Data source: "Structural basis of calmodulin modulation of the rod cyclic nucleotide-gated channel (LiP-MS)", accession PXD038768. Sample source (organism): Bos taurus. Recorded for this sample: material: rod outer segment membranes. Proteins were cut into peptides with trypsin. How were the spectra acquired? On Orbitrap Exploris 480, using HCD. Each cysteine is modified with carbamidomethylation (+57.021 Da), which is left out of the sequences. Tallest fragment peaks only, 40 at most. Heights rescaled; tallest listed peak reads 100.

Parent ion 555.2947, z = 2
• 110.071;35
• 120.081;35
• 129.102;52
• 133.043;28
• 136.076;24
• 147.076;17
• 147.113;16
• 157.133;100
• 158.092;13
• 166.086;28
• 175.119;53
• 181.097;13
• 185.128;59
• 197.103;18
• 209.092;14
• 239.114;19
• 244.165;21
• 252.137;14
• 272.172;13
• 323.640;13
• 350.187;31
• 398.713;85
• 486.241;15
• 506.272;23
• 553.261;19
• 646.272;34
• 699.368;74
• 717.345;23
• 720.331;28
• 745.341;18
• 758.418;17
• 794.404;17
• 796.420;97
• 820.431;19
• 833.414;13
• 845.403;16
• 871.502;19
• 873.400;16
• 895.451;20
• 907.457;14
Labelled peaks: 147.113 (y1 +K) | 244.165 (y2 +P) | 699.368 (y6) | 350.187 (y6^2) | 796.420 (y7 +P) | 398.713 (y7^2) | 185.128 (b2 +AL) | 129.102 (y1-H2O) | 907.457 (y8-H2O) | 157.133 (a2) | 553.261 (int(PPETQ))
Best candidate: ALEPPETQPK
Confidence in the match: almost certain
Mods: none
Formula: C49H80N12O17
Cleavages seen: 5 of 9
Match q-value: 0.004
Species: Bos taurus
Measured neutral mass: 1108.575 Da
Peptide ends: one end was not made by the enzyme
Residues the ladder does not order: A1-L2, P5-Q8